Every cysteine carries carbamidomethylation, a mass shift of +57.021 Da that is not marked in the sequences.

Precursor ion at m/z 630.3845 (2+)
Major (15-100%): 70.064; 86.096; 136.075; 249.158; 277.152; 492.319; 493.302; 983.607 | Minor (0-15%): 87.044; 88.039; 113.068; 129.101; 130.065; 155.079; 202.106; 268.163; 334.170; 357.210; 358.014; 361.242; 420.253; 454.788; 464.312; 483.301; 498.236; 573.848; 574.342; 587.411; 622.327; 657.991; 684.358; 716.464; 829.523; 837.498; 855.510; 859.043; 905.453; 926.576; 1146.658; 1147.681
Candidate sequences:
1. LYGPLELILTK - very strong
Molecular formula: C61H102N12O16 | Mass error: +0.6 ppm | Share of listed intensity explained: 74% | Source protein: Sec-independent protein translocase protein TatC (tatC1, I3R116) | Measured neutral mass: 1258.754 Da | Order not fixed by the main ion series: L9-K11
Matched peaks:
mz,ion
361.242,y3
587.411,y5
716.464,y6
829.523,y7
926.576,y8
983.607,y9
492.319,y9^2+
1146.658,y10
573.848,y10^2+
277.152,b2
334.170,b3
129.101,y1-H2O
454.788,y8-H2O^2+
483.301,y9-H2O^2+
249.158,a2
155.079,int(GP)
268.163,int(GPL)
70.064,imm(P)
86.096,imm(L/I)
136.075,imm(Y)

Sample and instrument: Sample origin: Haloferax mediterranei ATCC 33500. The sample was digested using trypsin. Precursors were fragmented using CID.